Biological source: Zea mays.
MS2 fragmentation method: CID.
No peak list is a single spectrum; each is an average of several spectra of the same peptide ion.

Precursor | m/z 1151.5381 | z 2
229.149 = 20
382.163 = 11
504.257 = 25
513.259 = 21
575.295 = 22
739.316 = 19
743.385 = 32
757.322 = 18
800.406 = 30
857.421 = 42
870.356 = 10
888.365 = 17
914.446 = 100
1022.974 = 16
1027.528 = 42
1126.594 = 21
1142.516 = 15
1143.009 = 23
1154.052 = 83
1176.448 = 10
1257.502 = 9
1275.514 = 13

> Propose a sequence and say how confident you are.
EQAALDEMC(+57.02)QVLGGGPAADEIK
Chance of being right: 99%

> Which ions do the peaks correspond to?
y10 at 914.45; y11 at 1027.53; y9 at 857.42; y7 at 743.39; y8 at 800.41; y4 at 504.26; precursor-NH3(2+) at 1143.01; y5 at 575.30; y12 at 1126.59; b5 at 513.26; b7-H2O at 739.32; b7 at 757.32; b8 at 888.37; y20(2+) at 1022.97; precursor-H2O(2+) at 1142.52; b11 at 1275.51; b4-H2O at 382.16; b8-H2O at 870.36; b10 at 1176.45; b11-H2O at 1257.50

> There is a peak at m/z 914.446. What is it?
The m/z 914.446 peak is y10, meaning the last 10 residues (GGGPAADEIK), charge 1+.

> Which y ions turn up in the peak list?
y4, y5, y7, y8, y9, y10, y11, y12 and y20.

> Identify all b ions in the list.
b5, b7, b8, b10 and b11.

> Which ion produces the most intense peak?
m/z 914.446 is due to y10, that is, the last 10 residues (GGGPAADEIK), charge 1+.